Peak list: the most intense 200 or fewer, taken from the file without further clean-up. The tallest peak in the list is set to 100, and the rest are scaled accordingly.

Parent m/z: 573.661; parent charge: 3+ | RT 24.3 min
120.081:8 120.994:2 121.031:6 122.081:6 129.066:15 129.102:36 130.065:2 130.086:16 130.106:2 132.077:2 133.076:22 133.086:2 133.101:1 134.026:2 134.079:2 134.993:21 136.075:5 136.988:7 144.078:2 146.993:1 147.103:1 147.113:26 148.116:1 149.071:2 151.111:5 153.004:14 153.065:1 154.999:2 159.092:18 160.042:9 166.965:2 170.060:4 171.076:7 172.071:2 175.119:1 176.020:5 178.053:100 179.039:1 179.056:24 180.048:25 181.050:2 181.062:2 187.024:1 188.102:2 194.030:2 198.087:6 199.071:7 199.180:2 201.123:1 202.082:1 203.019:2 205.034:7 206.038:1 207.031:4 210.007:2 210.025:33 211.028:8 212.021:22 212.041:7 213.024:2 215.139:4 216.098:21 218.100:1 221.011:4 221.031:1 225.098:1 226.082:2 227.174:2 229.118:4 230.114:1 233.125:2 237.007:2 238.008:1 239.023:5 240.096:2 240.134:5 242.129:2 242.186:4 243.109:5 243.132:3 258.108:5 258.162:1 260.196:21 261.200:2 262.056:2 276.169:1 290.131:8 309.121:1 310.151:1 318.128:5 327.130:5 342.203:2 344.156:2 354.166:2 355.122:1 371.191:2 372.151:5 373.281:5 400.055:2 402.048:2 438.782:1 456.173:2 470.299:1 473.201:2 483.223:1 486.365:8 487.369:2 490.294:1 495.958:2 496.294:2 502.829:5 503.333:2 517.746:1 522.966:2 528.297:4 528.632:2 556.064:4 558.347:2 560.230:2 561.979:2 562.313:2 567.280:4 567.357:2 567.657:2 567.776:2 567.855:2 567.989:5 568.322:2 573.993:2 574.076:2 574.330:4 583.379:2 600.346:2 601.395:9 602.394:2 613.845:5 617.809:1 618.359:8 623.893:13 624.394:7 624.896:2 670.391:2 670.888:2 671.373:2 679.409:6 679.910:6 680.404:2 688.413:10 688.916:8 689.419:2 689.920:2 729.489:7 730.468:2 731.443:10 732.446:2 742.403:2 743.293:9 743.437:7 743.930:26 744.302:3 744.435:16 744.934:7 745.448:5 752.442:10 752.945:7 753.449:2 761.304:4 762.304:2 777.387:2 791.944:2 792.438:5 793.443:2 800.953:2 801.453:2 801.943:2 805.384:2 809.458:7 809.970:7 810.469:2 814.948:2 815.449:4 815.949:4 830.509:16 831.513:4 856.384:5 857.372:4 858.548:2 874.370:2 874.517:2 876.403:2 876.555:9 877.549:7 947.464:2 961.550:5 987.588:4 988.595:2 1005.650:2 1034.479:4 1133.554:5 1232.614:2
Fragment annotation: y1 +K = 147.113 | y2 +L = 260.196 | y3 +L = 373.281 | y4 +L = 486.365 | y5 +D = 601.395 | y6 +K = 729.489 | y7 +F = 876.555 | y7 2+ = 438.782 | y8 2+ +K = 502.829 | y10 2+ +LE = 623.893 | y11 2+ +E = 688.413 | y12 2+ +Q = 752.442 | y13 2+ +N = 809.458 | b2 +TN = 216.098 | b3 +Q = 344.156 | b4 +E = 473.201 | y1-H2O = 129.102 | y1-NH3 = 130.086 | y2-H2O = 242.186 | y5-H2O = 583.379 | y7-H2O = 858.548 | y9-H2O 2+ = 558.347 | y11-H2O 2+ = 679.409 | y12-H2O 2+ = 743.437 | y12-NH3 2+ = 743.930 | y13-NH3 2+ = 800.953 | b2-H2O = 198.087 | b2-NH3 = 199.071 | b3-NH3 = 327.130 | b4-NH3 = 456.173 | a2 = 188.102 | parent-H2O 3+ = 567.657 | parent-NH3 3+ = 567.989 | int DLL = 342.203 | int QEL = 371.191 | int NQE = 372.151 | int KDLL = 470.299 | imm. F = 120.081 | y1-H2O iso1 = 130.106 | y1 iso1 = 148.116 | y2 iso1 = 261.200 | y4 iso1 = 487.369 | y8 2+ iso1 = 503.333 | parent-NH3 3+ iso1 = 568.322 | y5 iso1 = 602.394 | y10 2+ iso1 = 624.394 | y10 2+ iso2 = 624.896 | y11-H2O 2+ iso1 = 679.910 | y11 2+ iso1 = 688.916 | y11 2+ iso2 = 689.419 | y11 2+ iso3 = 689.920 | y12-NH3 2+ iso1 = 744.435 | y12-NH3 2+ iso2 = 744.934 | y12 2+ iso1 = 752.945 | y12 2+ iso2 = 753.449 | y13-NH3 2+ iso1 = 801.453
Putative peptide: TNQELEKFKDLLLK
Reliability: 0.99
Molecular formula: C78H131N19O24 | Calculated monoisotopic mass: 1717.9614 Da | Intensity explained: 35% | Bonds covered: 12 of 13 | From protein: Rac GTPase-activating protein 1 (Racgap1, Q9WVM1)

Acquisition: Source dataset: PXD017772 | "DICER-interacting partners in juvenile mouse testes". Sample: Mus musculus. Experimental condition: material: testis lysate; time: 17-18 days postpartum; treatment: anti-DICER immunoprecipitation; extract: immunoprecipitate, on-bead trypsin digest. The proteins had been digested by trypsin. The instrument in this experiment was Q Exactive HF-X; ions were fragmented by HCD.